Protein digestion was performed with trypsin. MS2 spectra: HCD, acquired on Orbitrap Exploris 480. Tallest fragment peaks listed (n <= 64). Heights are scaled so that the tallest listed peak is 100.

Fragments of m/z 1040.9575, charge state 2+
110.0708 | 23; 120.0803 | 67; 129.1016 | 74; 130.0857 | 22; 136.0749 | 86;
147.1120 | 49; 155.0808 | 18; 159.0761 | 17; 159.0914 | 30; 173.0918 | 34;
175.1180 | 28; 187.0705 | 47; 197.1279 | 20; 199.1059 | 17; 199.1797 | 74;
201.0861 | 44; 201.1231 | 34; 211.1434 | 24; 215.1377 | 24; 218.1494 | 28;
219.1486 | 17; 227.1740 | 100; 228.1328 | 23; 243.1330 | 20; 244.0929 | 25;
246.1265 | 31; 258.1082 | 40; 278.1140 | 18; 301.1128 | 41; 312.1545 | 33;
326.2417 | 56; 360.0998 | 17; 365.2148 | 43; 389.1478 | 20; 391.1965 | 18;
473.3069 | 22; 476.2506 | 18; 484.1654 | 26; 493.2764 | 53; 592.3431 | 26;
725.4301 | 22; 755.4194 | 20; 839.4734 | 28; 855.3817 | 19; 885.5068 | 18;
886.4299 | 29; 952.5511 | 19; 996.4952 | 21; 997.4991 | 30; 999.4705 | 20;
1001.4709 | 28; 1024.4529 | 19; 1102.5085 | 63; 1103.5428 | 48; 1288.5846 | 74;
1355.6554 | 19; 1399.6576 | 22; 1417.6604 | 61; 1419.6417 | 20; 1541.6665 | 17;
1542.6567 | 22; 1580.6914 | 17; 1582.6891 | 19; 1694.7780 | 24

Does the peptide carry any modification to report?
No, nothing to report.

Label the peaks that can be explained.
147.11: y1 +K | 218.15: y2 +A | 365.21: y3 +F | 493.28: y4 +Q | 592.34: y5 +V | 755.42: y6 +Y | 1001.47: y8 +DM | 1102.51: y9 +T | 1288.58: y10 +W | 1417.66: y11 +E | 1580.69: y12 +Y | 1694.78: y13 +N | 201.09: b2 +AE | 258.11: b3 +G | 129.10: y1-H2O | 130.09: y1-NH3 | 201.12: y2-NH3 | 476.25: y4-NH3 | 1399.66: y11-H2O | 484.17: b5-NH3 | 173.09: a2 | 159.08: internal-EG-CO | 187.07: internal-EG | 228.13: internal-VQ | 244.09: internal-EN | 278.11: internal-NY | 301.11: internal-GEN | 391.20: internal-YVQ | 120.08: F immonium | 136.07: Y immonium | 159.09: W immonium

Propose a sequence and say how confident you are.
AEGENYEWTDMYVQFAK (0.99)